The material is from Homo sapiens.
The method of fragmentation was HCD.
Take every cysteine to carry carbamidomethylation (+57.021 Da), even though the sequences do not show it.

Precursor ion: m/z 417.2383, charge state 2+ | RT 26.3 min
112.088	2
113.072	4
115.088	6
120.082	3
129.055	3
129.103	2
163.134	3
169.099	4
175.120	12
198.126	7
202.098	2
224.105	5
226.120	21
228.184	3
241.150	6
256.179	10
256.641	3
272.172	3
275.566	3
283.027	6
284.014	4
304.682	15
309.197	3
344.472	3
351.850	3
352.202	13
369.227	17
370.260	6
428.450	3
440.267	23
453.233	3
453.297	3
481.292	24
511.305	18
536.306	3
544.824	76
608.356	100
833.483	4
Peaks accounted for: 175.120 y1+, 272.172 y2+, 369.227 y3+, 440.267 y4+, 511.305 y5+, 608.356 y6+, 304.682 y6++, 226.120 b2+, 352.202 y3-NH3+, 198.126 a2+, 169.099 internal-PA, 112.088 immonium R-NH3
First choice: PQPAAPPR (secure)
Theoretical neutral mass: 832.4555 Da; Precursor error: +7.8 ppm; Explained intensity: 55%; Protein match: Myocyte-specific enhancer factor 2B (MEF2B, Q02080); Species: Homo sapiens; Precursor neutral mass: 832.462 Da; Order not shown by the fragments: P1-Q2